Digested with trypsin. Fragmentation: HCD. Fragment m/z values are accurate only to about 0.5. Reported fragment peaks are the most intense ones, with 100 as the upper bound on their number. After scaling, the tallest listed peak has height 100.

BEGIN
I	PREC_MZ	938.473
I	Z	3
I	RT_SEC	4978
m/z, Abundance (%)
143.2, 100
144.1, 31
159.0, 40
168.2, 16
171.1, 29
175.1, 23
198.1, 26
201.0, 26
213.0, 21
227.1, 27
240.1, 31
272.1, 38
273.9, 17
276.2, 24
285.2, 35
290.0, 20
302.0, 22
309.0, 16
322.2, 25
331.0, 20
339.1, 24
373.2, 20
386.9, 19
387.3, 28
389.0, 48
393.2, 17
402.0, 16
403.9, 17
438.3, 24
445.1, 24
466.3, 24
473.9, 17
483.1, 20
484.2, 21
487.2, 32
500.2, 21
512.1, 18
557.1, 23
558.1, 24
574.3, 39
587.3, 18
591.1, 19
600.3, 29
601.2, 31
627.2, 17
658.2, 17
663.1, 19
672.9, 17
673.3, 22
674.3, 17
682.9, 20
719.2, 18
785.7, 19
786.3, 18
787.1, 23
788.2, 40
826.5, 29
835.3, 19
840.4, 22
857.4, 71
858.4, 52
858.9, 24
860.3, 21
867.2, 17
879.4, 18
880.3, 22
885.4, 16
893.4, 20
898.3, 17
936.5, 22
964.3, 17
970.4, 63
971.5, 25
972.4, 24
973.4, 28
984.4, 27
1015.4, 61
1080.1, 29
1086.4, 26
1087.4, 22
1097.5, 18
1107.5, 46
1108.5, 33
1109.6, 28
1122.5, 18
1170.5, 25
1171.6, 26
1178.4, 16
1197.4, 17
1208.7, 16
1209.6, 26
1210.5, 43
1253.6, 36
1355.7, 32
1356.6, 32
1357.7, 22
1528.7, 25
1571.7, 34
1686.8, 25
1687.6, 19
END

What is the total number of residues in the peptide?
24 residues long.

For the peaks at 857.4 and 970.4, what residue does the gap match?
The match is leucine or isoleucine (L/I): gap 113.0, residue mass 113.1.

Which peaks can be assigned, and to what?
175.1 (y1); 272.1 (y2); 373.2 (y3); 487.2 (y4); 600.3 (y5); 857.4 (y7); 970.4 (y8); 1208.7 (y10); 1355.7 (y11); 936.5 (y16(2+)); 171.1 (b1); 285.2 (b2); 445.1 (b3); 574.3 (b4); 673.3 (b5); 840.4 (y7-NH3); 143.2 (a1 or b2(2+)); 786.3 (b6 or y6); 1107.5 (y9 or b19(2+)); 159.0 (immonium W); 971.5 (y8 13C); 1356.6 (y11 13C)

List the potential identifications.
  (+57.02)-LNC(+57.02)EVLGVSVDSQFTHLAWINTPR, 0.90

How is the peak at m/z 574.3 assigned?
That peak, m/z 574.3, is b4: the first 4 residues (LNCE), charge 1+.